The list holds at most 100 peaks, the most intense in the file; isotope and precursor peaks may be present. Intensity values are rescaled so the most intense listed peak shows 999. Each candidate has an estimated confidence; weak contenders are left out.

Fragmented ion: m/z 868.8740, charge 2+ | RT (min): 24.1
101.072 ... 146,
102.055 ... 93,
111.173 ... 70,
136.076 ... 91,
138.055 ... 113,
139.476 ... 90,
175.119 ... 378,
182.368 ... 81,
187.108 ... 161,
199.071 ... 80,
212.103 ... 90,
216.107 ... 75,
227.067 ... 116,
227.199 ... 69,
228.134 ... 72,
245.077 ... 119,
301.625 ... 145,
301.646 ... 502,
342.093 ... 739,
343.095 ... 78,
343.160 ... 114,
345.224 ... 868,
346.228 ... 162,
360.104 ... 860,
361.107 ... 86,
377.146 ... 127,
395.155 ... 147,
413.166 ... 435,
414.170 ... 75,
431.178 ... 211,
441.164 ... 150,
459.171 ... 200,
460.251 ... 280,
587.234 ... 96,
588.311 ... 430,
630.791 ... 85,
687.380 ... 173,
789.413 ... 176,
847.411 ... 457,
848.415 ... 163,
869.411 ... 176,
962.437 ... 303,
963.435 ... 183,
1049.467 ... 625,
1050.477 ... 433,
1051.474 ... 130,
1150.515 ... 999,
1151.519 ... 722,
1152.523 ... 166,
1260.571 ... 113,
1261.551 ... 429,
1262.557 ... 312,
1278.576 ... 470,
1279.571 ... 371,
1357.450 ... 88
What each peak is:
175.119	y1 +R
345.224	y3 +GI
460.251	y4 +D
588.311	y5 +Q
687.380	y6 +V
847.411	y7 +C[Carbamidomethyl]
962.437	y8 +D
1049.467	y9 +S
1150.515	y10 +T
1278.576	y11 +Q
245.077	b2 +ED
360.104	b3 +D
459.171	b4 +V
587.234	b5 +Q
1260.571	y11-H2O
1261.551	y11-NH3
630.791	y11-H2O++
227.067	b2-H2O
342.093	b3-H2O
441.164	b4-H2O
102.055	a1
431.178	a4
228.134	internal VQ
343.160	internal DVQ
101.072	immonium Q
343.095	b3-H2O 13C
346.228	y3 13C
361.107	b3 13C
848.415	y7 13C
963.435	y8 13C
1050.477	y9 13C
1051.474	y9 13C2
1151.519	y10 13C
1152.523	y10 13C2
1262.557	y11-NH3 13C
1279.571	y11 13C
Shortlist:
- EDDVQTSDC[Carbamidomethyl]VQDGIR - almost certain, 99%
Chemical formula: C67H109N21O31S; Calculated monoisotopic mass: 1735.7319 Da; Bond coverage: 12 of 14; Protein match: Collagen alpha-1(II) chain (col1a1.L, A0A1L8ESC0); Organism: Xenopus laevis; Neutral mass: 1735.733 Da

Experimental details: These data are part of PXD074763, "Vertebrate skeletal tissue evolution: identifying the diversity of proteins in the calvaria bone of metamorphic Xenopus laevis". Organism: Xenopus laevis. Enzyme: trypsin. Precursors were fragmented using HCD; instrument: Q Exactive HF-X.